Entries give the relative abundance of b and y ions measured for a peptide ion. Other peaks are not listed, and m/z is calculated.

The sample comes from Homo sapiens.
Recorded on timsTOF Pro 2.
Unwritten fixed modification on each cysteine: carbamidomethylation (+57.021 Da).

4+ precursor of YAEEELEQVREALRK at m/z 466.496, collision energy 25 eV
364.15 16 b3+
386.74 63 y6++
416.30 19 y3+
436.28 68 y7++
493.19 20 b4+
500.31 10 y8++
564.83 100 y9++
616.38 40 y5+
621.37 49 y10++
622.24 26 b5+
685.89 58 y11++
735.32 18 b6+
750.41 46 y12++

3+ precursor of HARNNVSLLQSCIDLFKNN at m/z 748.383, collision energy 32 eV
297.15 77 b5++
346.68 9 b6++
375.20 48 y3+
390.20 56 b7++
446.74 100 b8++
479.25 34 b4+
503.28 65 b9++
522.27 60 y4+
555.77 56 y9++
567.31 96 b10++
593.29 39 b5+
610.83 21 b11++
619.80 52 y10++
635.35 48 y5+
690.84 50 b12++
692.36 37 b6+
747.39 58 b13++
750.38 31 y6+
779.39 21 b7+
804.90 66 b14++
861.44 29 b15++
863.46 53 y7+
892.47 44 b8+
934.98 32 b16++
999.02 38 b17++
1005.56 32 b9+
1023.49 51 y8+
1056.04 16 b18++
1110.52 72 y9+
1133.62 20 b10+
1220.65 37 b11+
1238.58 46 y10+
1351.67 8 y11+

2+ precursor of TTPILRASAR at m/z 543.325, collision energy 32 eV
203.10 30 b2+
333.19 60 y3+
404.23 100 y4+
560.33 36 y5+
673.41 54 y6+
682.42 26 b6+
786.49 27 y7+
840.49 78 b8+
883.55 49 y8+
911.53 59 b9+
984.59 44 y9+

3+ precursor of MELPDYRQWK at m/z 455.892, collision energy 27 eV
261.09 18 b2+
333.19 17 y2+
390.71 64 y5++
448.22 34 y6++
496.75 100 y7++
553.29 72 y8++
617.35 27 y4+
617.81 35 y9++
780.42 30 y5+
895.44 12 y6+
992.49 24 y7+

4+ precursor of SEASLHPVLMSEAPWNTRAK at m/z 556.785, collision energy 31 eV
217.08 28 b2+
374.25 19 y3+
388.21 22 y6++
436.74 56 y7++
467.75 31 b9++
472.26 33 y8++
475.30 28 y4+
533.27 37 b10++
580.30 35 y10++
589.34 23 y5+
625.29 28 b6+
645.82 23 y11++
702.36 19 y12++
722.35 18 b7+
751.89 25 y13++
775.42 44 y6+
800.42 30 y14++
821.42 23 b8+
868.95 31 y15++
872.47 100 y7+
925.49 2 y16++
934.50 15 b9+
943.51 19 y8+
1004.53 5 y18++
1065.54 16 b10+
1072.55 18 y9+
1152.57 24 b11+
1159.59 14 y10+
1281.61 25 b12+
1290.63 22 y11+
1352.65 16 b13+

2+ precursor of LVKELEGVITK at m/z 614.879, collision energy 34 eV
213.16 20 b2+
248.16 29 y2+
341.25 29 b3+
361.24 25 y3+
470.30 21 b4+
517.33 30 y5+
583.38 42 b5+
646.38 24 y6+
712.42 50 b6+
759.46 46 y7+
769.45 20 b7+
868.51 45 b8+
888.50 100 y8+
981.60 21 b9+
1016.60 55 y9+
1082.65 13 b10+
1115.67 27 y10+

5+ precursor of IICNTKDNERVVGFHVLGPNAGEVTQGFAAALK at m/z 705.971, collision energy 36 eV
260.20 33 y2+
331.23 27 y3+
387.21 25 b3+
402.27 52 y4+
473.31 49 y5+
501.25 33 b4+
596.32 40 y12++
602.30 21 b5+
620.38 41 y6+
677.40 100 y7+
805.46 83 y8+
822.44 31 y17++
823.92 37 b14++
845.42 20 b7+
892.45 25 b15++
906.50 69 y9+
941.98 15 b16++
998.53 31 b17++
1005.57 23 y10+
1027.04 39 b18++
1132.58 37 b20++
1141.62 3 y23++
1168.10 26 b21++
1244.61 19 b10+
1398.72 19 y27++

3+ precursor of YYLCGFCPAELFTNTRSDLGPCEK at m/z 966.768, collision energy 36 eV
327.13 32 b2+
440.22 78 b3+
581.78 25 y10++
600.25 66 b4+
638.80 55 y11++
657.27 51 b5+
689.33 39 y12++
703.34 32 y6+
762.86 46 y13++
804.34 44 b6+
819.40 15 y14++
964.37 71 b7+
967.97 84 y17++
997.45 47 b16++
1047.98 41 y18++
1061.42 44 b8+
1121.52 30 y19++
1132.46 35 b9+
1150.03 100 y20++
1230.04 22 y21++
1232.06 23 b21++
1286.59 40 y22++
1377.64 67 y12+

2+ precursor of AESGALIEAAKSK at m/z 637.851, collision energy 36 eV
234.14 44 y2+
362.24 50 y3+
416.18 36 b5+
433.28 100 y4+
504.31 57 y5+
633.36 58 y6+
642.35 57 b7+
746.44 49 y7+
771.39 33 b8+
859.52 49 y8+
913.46 32 b10+
930.56 53 y9+
987.58 75 y10+
1074.62 44 y11+

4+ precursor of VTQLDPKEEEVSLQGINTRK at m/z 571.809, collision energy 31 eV
259.66 67 y4++
344.71 60 y6++
404.26 60 y3+
442.27 37 b4+
456.25 77 b8++
465.28 91 y8++
508.80 69 y9++
518.30 24 y4+
520.77 58 b9++
557.29 38 b5+
558.33 51 y10++
585.29 67 b10++
631.39 64 y5+
634.82 100 b11++
678.34 31 b12++
687.37 23 y12++
688.41 79 y6+
751.89 97 y13++
815.94 47 y14++
816.47 71 y7+
827.42 81 b15++
864.47 27 y15++
921.98 100 y16++
929.55 21 y8+
978.52 65 y17++
1016.58 67 y9+
1040.53 64 b9+
1069.56 29 b19++
1169.57 14 b10+
1244.70 49 y11+
1268.64 27 b11+

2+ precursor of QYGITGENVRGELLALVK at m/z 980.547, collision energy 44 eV
430.30 29 y4+
462.23 85 b4+
962.46 80 b9+
1175.58 100 b11+
1340.79 56 y12+
1498.86 75 y14+

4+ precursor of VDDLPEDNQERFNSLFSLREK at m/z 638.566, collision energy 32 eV
276.16 94 y2+
330.13 80 b3+
390.22 65 y6++
443.21 85 b4+
545.34 49 y4+
632.37 87 y5+
763.41 54 y12++
779.44 44 y6+
830.37 91 b14++
941.97 70 y15++
979.56 31 y8+
1006.50 89 y16++
1055.02 100 y17++
1060.50 7 b18++

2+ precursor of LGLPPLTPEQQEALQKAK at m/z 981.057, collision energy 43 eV
346.24 57 y3+
591.39 65 b6+
692.43 100 b7+
787.47 45 y7+
789.49 82 b8+
1172.63 35 y10+
1269.68 63 y11+
1370.73 44 y12+
1615.87 47 b15+

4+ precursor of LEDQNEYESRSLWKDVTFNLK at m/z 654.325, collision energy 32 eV
243.13 48 b2+
358.16 56 b3+
482.78 54 y8++
521.31 77 y4+
575.82 88 y9++
622.36 60 y5+
721.42 61 y6+
825.87 61 b13++
836.45 66 y7+
861.96 100 y14++
943.49 70 y15++
947.43 7 b15++
964.55 48 y8+
1008.02 37 y16++
1021.41 29 b8+
1065.04 57 y17++